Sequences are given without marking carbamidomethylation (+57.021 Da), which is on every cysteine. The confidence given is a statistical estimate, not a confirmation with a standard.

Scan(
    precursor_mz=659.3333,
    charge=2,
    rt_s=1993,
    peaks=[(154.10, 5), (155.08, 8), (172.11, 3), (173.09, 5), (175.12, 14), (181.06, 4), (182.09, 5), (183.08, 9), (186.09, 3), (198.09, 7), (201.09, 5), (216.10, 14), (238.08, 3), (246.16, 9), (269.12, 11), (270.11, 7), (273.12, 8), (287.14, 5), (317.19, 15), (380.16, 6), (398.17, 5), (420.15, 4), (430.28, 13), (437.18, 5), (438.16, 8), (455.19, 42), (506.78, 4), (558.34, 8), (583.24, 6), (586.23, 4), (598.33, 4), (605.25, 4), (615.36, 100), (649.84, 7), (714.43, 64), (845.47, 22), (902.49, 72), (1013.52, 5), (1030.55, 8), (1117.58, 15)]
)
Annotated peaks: 173.09 a2, 175.12 y1, 183.08 b2-H2O, 186.09 internal QG, 198.09 internal SQ-H2O, 201.09 b2, 216.10 internal SQ, 246.16 y2, 269.12 internal ASQ-H2O, 270.11 b3-H2O, 273.12 internal SQG, 287.14 internal ASQ, 317.19 y3, 398.17 b4-H2O, 430.28 y4, 455.19 b5-H2O, 558.34 y5, 586.23 b6-H2O, 598.33 y6-NH3, 615.36 y6, 714.43 y7, 845.47 y8, 902.49 y9, 1013.52 y10-NH3, 1030.55 y10, 1117.58 y11
Putative IDs:
#1 Q[Deamidated]ASQGMVGQLAAR - fairly confident, 90%
#2 QASQGMVGQLAAR selected as M+1 - doubtful, 10%
Either deamidation, or the instrument picked a heavier isotope.
Modifications: deamidation on Q1
Share of listed intensity explained: 87%
Cleavages seen: 11 of 12
Source protein: RuvB-like 2 (RUVBL2, Q9Y230)
Position in protein: 41-53
Measured neutral mass: 1316.652 Da

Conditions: Source species: Homo sapiens. Digestion protease: trypsin. The fragments were produced by HCD.